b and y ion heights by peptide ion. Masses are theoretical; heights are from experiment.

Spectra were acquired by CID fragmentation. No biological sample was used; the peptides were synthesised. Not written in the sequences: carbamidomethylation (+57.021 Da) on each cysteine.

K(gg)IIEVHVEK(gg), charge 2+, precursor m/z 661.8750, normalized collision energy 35
261.156 200 y1+
356.229 240 b2+
390.198 110 y2+
469.313 320 b3+
489.267 160 y3+
531.801 50 b8++
540.806 20 y8++
598.356 140 b4+
626.326 370 y4+
697.424 210 b5+
725.394 240 y5+
834.483 190 b6+
854.437 480 y6+
933.552 320 b7+
967.521 999 y7+
1062.594 360 b8+
1080.605 50 y8+

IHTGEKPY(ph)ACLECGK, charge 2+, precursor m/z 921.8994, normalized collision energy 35
352.198 70 b3+
364.165 120 y3+
382.208 80 b7++
409.219 20 b4+
419.183 30 y7++
493.208 90 y4+
503.723 659 b8++
538.262 200 b5+
539.242 50 b9++
540.698 70 y8++
589.225 40 y9++
606.292 160 y5+
619.257 220 b10++
653.272 20 y10++
666.357 290 b6+
675.799 220 b11++
717.793 50 y11++
740.321 50 b12++
746.304 230 y12++
763.410 330 b7+
766.322 80 y6+
796.828 340 y13++
820.336 170 b13++
837.359 170 y7+
848.847 310 b14++
865.357 400 y14++
1006.439 140 b8+
1077.476 70 b9+
1080.389 60 y8+
1177.442 999 y9+
1237.507 120 b10+
1305.537 220 y10+
1350.591 160 b11+
1434.579 30 y11+
1479.634 180 b12+
1491.601 150 y12+
1592.648 80 y13+
1639.664 10 b13+
1696.686 20 b14+

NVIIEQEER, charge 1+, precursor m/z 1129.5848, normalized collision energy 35
327.203 120 b3+
433.204 30 y3+
440.287 150 b4+
561.263 999 y4+
569.329 80 b5+
690.305 140 y5+
697.388 120 b6+
803.389 100 y6+
826.430 220 b7+
916.473 140 y7+
955.473 140 b8+
1015.542 140 y8+

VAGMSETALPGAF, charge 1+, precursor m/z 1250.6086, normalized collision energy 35
391.198 20 y4+
504.282 60 y5+
676.297 30 b7+
747.334 80 b8+
860.418 999 b9+
957.471 30 b10+
1014.492 50 b11+
1080.503 20 y11+
1085.530 490 b12+

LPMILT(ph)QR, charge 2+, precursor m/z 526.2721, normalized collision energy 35
175.119 60 y1+
211.144 80 b2+
299.141 10 y4++
303.178 220 y2+
342.185 170 b3+
355.683 20 y5++
421.204 639 y6++
455.269 250 b4+
469.730 999 y7++
484.192 180 y3+
568.353 100 b5+
597.276 240 y4+
710.360 140 y5+
749.367 20 b6+
841.400 220 y6+
877.425 20 b7+
938.453 30 y7+

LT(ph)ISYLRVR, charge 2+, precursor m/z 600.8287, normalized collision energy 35
175.119 20 y1+
274.187 20 y2+
353.722 10 y5++
397.238 250 y6++
430.288 30 y3+
453.780 999 y7++
495.221 80 b4+
543.373 430 y4+
544.287 40 y8++
706.436 20 y5+
793.468 50 y6+
927.470 20 b7+
1026.538 20 b8+

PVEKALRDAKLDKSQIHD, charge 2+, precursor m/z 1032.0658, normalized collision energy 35
384.188 20 y3+
512.246 10 y4+
525.303 10 b5+
599.278 80 y5+
638.387 10 b6+
727.373 280 y6+
794.488 60 b7+
840.476 70 b15++
842.400 80 y7+
869.484 90 y15++
897.018 400 b16++
909.515 240 b8+
934.005 30 y16++
955.484 70 y8+
965.547 999 b17++
980.552 40 b9+
1083.579 20 y9+
1108.647 100 b10+
1154.616 140 y10+
1221.731 70 b11+
1269.643 30 y11+
1336.758 400 b12+
1464.853 90 b13+
1551.885 10 b14+
1679.944 30 b15+
1793.028 40 b16+

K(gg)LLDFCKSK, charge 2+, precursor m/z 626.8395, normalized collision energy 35
234.145 80 y2+
261.639 10 y4++
292.674 20 b4++
356.229 280 b2+
362.240 60 y3+
449.229 10 y7++
469.313 360 b3+
505.771 60 y8++
510.271 10 b7++
522.270 170 y4+
553.787 80 b8++
584.340 460 b4+
669.339 649 y5+
731.409 130 b5+
784.366 559 y6+
891.439 120 b6+
897.450 999 y7+
1010.534 120 y8+
1019.534 200 b7+
1106.566 80 b8+

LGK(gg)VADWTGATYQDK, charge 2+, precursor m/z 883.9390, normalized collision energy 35
262.140 30 y2+
390.198 90 y3+
413.251 420 b3+
512.319 579 b4+
521.769 10 b9++
535.251 10 y9++
553.262 230 y4+
557.288 10 b10++
583.356 360 b5+
628.283 20 y11++
654.309 360 y5+
689.344 20 b12++
698.383 509 b6+
725.346 150 y6+
753.373 30 b13++
782.368 609 y7+
798.886 220 y13++
810.886 100 b14++
827.397 500 y14++
985.510 310 b8+
1042.532 80 b9+
1069.495 769 y9+
1113.569 220 b10+
1184.522 609 y10+
1214.616 160 b11+
1255.559 999 y11+
1354.627 420 y12+
1377.680 90 b12+
1505.738 80 b13+
1620.765 50 b14+

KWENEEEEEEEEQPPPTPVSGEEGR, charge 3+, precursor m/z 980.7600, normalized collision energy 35
547.247 20 y5+
563.280 160 y11++
602.244 70 b9++
611.807 999 y12++
634.279 50 y6+
666.765 40 b10++
675.836 30 y13++
687.310 10 b5+
731.286 40 b11++
733.348 20 y7+
795.808 70 b12++
804.879 40 y15++
816.352 30 b6+
830.400 160 y8+
859.837 210 b13++
908.363 100 b14++
931.448 20 y9+
945.395 40 b7+
956.890 30 b15++
1028.501 100 y10+
1055.940 70 b17++
1074.438 30 b8+
1125.553 210 y11+
1127.485 10 y20++
1154.000 50 b19++
1197.516 40 b20++
1203.480 20 b9+
1222.606 330 y12+
1226.027 20 b21++
1290.548 20 b22++
1332.523 30 b10+
1350.665 20 y13+
1355.070 20 b23++
1383.580 20 b24++
1461.565 30 b11+
1590.608 30 b12+
1718.666 300 b13+

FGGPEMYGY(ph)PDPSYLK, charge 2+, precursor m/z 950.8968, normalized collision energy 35
423.260 20 y3+
488.214 30 b5+
607.345 470 y5+
619.254 50 b6+
707.293 20 y11++
771.815 20 y12++
782.318 130 b7+
819.425 350 y7+
820.341 999 y13++
839.339 30 b8+
848.852 150 y14++
1062.454 60 y8+
1082.369 240 b9+
1119.476 350 y9+
1282.539 260 y10+
1294.449 320 b11+
1413.580 70 y11+
1542.622 20 y12+
1641.597 30 b14+
1754.681 20 b15+

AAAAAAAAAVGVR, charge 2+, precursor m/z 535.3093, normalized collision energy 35
175.119 150 y1+
214.119 60 b3+
274.187 480 y2+
285.156 130 b4+
331.209 999 y3+
356.193 310 b5+
357.716 40 y8++
393.235 20 y9++
427.230 430 b6+
430.277 639 y4+
464.272 130 y11++
498.267 509 b7+
499.791 150 y12++
501.314 609 y5+
569.304 509 b8+
572.352 569 y6+
640.341 599 b9+
643.389 509 y7+
714.426 519 y8+
739.410 969 b10+
785.463 250 y9+
796.431 559 b11+
856.500 70 y10+
895.500 340 b12+
927.537 30 y11+

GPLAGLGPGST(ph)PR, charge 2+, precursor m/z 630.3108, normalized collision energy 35
268.166 70 b3+
272.172 500 y2+
339.203 140 b4+
347.650 20 y6++
376.160 20 y7++
396.224 140 b5+
453.186 80 y3+
461.213 20 y9++
496.732 60 y10++
509.308 629 b6+
540.218 40 y4+
553.274 40 y11++
566.330 380 b7+
597.239 220 y5+
601.800 170 y12++
663.382 50 b8+
694.292 729 y6+
720.404 30 b9+
751.313 999 y7+
807.436 40 b10+
864.398 200 y8+
921.419 460 y9+
988.450 100 b11+
992.456 180 y10+
1085.503 10 b12+
1105.540 30 y11+